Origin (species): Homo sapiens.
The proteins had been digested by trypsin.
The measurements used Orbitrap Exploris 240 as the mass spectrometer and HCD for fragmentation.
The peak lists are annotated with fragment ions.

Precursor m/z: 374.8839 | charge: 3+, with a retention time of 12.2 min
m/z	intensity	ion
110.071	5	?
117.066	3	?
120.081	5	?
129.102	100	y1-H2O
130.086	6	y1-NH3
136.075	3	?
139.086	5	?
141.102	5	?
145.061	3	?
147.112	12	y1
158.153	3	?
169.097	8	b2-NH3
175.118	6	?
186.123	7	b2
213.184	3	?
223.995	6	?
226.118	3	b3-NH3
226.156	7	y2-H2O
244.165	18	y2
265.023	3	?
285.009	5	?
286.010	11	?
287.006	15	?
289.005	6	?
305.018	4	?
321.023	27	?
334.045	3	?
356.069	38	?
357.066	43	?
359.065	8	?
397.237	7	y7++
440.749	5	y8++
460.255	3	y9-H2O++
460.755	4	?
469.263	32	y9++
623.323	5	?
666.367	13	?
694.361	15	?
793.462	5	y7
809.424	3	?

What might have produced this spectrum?
1. GKGSPRPQAPK | 0.99

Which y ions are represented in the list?
y1, y2, y7, y8 and y9.